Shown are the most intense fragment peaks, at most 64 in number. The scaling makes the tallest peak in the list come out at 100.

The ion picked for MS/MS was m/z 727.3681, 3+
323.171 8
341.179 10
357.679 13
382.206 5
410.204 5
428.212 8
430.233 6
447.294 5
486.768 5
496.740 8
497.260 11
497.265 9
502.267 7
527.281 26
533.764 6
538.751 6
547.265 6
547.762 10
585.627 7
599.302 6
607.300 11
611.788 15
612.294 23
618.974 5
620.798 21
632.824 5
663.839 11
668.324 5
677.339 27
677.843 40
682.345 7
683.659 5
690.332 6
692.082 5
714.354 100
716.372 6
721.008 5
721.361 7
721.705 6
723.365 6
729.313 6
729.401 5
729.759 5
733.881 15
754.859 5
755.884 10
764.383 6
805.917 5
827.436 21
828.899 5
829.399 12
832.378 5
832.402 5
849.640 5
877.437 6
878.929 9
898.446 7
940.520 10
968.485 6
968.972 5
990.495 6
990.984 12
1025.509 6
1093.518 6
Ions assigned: 714.354 y7; 677.843 b12(2+)+i; 677.339 b12(2+); 827.436 y8; 620.798 b11(2+); 611.788 b11-H2O(2+); 733.881 b13(2+); 357.679 y7(2+); 940.520 y9; 497.265 b5-H2O; 496.740 b9(2+); 502.267 y5; 721.361 prec-H2O(3+); 547.265 b10(2+); 538.751 b10-NH3(2+); 721.705 prec-NH3(3+); 990.495 y18(2+); 1093.518 b10; 668.324 b12-H2O(2+)
Possible identities:
1) VTADKEGYQTFIIPDNVGGR (prob. 90%)
Modifications: none
Chemical formula: C96H150N26O32
Theoretical neutral mass: 2179.0909 Da
Explained intensity: 49%
Bond coverage: 7 of 19
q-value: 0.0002
Protein match: Glucose-6-phosphate isomerase (pgi, A0AA37KKW3)
Residues: 186-205
Taxon: Phocaeicola dorei
Measured neutral mass: 2179.082 Da

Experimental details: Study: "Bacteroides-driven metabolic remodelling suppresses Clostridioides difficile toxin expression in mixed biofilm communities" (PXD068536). Sample from Phocaeicola dorei CL02T00C15. Sample details: strain: CL02T00C15; medium: SAB+ broth. Cleavage enzyme: trypsin. The peptides were measured on timsTOF Pro.